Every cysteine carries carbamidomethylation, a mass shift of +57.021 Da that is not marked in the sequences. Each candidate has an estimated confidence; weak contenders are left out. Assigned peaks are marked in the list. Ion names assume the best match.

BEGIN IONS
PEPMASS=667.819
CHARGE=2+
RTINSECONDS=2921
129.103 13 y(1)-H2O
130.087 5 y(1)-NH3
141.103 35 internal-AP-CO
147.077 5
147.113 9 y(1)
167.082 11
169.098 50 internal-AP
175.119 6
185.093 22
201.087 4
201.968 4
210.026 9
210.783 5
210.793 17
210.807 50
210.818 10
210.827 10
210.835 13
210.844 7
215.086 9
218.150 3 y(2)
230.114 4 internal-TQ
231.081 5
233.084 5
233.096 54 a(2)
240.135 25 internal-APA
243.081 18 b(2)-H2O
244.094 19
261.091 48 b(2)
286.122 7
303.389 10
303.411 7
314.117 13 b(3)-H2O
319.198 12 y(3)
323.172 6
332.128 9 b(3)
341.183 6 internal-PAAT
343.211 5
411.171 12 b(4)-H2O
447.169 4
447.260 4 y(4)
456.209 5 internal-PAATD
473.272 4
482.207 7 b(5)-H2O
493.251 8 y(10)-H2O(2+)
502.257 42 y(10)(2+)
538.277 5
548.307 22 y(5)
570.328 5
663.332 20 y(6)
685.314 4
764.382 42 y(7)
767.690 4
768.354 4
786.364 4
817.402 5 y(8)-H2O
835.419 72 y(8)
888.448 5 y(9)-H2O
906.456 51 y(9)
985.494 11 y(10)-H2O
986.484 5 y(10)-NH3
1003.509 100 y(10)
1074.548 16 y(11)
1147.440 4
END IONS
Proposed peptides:
1) EMAPAATDTQTAK (confidence 99%)
Mods: none
Formula: C54H91N15O22S
Theoretical neutral mass: 1333.6184 Da
Bond coverage: 11 of 12
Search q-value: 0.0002
From protein: NADP-retinol dehydrogenase (CG30491;CG30495, Q7JUS1)
Observed mass: 1333.623 Da
Residues the ladder does not order: E1-M2

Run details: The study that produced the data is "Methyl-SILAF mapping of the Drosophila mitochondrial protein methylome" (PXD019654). Derived from Drosophila melanogaster. The enzyme used for digestion was trypsin. Fragmented using HCD.